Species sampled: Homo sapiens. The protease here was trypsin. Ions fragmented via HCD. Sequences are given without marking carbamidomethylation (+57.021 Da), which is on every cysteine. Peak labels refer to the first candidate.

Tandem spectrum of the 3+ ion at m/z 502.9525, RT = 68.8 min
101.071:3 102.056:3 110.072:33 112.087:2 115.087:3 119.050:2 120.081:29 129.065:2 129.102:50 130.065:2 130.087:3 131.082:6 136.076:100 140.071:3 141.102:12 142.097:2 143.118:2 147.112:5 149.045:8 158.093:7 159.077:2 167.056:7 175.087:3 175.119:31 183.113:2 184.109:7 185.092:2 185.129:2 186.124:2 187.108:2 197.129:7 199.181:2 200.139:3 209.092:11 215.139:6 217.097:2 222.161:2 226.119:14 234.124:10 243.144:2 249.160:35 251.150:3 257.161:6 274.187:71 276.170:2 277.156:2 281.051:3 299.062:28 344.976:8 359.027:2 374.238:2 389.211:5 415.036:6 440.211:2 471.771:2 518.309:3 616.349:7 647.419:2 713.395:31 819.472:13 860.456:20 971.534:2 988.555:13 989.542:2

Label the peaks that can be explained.
112.087 = Imm-R-NH3 | 120.081 = Imm-F | 136.076 = Imm-Y | 158.093 = y1-NH3 | 175.119 = y1 | 243.144 = y4-NH3^2+ | 249.160 = a2 | 257.161 = y2-NH3 | 274.187 = y2 | 276.170 = int KF | 277.156 = b2 | 389.211 = y3 | 440.211 = int PNID | 518.309 = int NKKF | 616.349 = y5 | 713.395 = y6 | 860.456 = y7 | 971.534 = y8-NH3 | 988.555 = y8

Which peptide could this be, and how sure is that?
YINKKFPNIDVR
Posterior probability: 0.99

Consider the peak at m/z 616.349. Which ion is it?
The peak at m/z 616.349 is assigned to y5, which represents the last 5 residues (NIDVR), charge 1+.

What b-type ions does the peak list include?
b2.